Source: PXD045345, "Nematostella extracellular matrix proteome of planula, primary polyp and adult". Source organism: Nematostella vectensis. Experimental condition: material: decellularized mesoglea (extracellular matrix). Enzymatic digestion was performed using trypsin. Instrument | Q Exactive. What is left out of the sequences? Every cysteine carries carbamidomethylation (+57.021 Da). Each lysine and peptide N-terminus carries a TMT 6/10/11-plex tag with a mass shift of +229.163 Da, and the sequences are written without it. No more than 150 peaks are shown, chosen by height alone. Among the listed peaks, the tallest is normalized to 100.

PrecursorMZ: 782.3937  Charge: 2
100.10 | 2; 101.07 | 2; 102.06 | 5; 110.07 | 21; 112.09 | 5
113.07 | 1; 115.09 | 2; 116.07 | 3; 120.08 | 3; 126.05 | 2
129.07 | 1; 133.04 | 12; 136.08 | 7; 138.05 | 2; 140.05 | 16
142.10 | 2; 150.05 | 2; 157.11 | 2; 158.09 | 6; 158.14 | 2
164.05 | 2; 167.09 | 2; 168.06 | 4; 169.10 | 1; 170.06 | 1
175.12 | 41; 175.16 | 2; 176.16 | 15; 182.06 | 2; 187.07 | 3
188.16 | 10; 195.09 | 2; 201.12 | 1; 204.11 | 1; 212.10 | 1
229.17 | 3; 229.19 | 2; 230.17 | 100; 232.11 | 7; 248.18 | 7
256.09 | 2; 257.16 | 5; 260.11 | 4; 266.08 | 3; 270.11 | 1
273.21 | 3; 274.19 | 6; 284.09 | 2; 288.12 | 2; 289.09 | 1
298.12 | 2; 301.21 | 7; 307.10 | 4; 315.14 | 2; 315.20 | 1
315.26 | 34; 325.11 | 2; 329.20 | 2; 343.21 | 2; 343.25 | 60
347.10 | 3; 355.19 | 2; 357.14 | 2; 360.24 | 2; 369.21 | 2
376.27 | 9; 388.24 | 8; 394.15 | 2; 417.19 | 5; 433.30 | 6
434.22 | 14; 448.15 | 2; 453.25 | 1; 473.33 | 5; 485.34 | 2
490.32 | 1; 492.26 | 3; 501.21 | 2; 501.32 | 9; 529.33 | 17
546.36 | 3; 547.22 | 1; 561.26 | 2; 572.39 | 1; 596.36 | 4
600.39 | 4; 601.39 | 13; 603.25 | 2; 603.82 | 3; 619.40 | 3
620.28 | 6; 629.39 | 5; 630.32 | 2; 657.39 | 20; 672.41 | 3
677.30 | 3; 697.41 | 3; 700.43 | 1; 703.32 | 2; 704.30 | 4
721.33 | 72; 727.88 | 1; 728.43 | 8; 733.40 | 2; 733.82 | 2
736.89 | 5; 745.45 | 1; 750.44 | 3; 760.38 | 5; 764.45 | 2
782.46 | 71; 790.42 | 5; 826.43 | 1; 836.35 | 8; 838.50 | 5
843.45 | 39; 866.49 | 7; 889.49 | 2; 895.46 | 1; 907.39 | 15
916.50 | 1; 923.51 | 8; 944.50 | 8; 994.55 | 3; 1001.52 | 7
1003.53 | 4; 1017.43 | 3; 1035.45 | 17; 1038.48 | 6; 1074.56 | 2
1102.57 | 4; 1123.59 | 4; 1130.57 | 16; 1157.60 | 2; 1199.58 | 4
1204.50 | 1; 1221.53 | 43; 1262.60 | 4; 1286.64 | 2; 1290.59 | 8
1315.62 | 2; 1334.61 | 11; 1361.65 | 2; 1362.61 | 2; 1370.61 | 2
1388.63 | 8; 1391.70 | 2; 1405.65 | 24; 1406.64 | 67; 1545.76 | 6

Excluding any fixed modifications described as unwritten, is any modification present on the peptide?
No modification to report.

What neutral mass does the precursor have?
1562.773 Da, where the mass equals 2 times (m/z − 1.00728).

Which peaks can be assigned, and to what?
175.12 = y1 +R, 274.19 = y2 +V, 434.22 = y3 +C, 620.28 = y5 +GE, 721.33 = y6 +T, 836.35 = y7 +D, 907.39 = y8 +A, 1035.45 = y9 +Q, 1221.53 = y10 +W, 343.25 = b1 +L, 529.33 = b2 +W, 657.39 = b3 +Q, 728.43 = b4 +A, 843.45 = b5 +D, 944.50 = b6 +T, 1001.52 = b7 +G, 1130.57 = b8 +E, 1290.59 = b9 +C, 157.11 = y1-18, 158.09 = y1-17, 257.16 = y2-17, 417.19 = y3-17, 603.25 = y5-17, 703.32 = y6-18, 704.30 = y6-17, 1017.43 = y9-18, 1204.50 = y10-17, 826.43 = b5-17, 315.26 = a1, 629.39 = a3, 700.43 = a4, 916.50 = a6, 1102.57 = a8, 1262.60 = a9, 187.07 = AD internal, 232.11 = CV-28 internal, 260.11 = CV internal, 270.11 = ADT-18 internal, 288.12 = ADT internal, 315.14 = WQ internal, 347.10 = GEC internal, 448.15 = TGEC internal, 501.21 = WQAD internal, 101.07 = imm(Q), 102.06 = imm(E), 112.09 = imm(R-17), 133.04 = imm(C(cam)), 230.17 = cleaved tag

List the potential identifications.
LWQADTGECVR
ID confidence: 99%
Close rivals: none in contention

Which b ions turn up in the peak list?
b1, b2, b3, b4, b5, b6, b7, b8 and b9.

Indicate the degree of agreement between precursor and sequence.
theoretical_mz=782.3930; error=+0.9 ppm.

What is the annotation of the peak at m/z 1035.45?
The ion at m/z 1035.45 is y9, corresponding to the last 9 residues (QADTGECVR), charge 1+.

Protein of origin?
WD repeat-containing protein 86 (NEMVEDRAFT_v1g158359, A7RGK1), residues 138 to 148.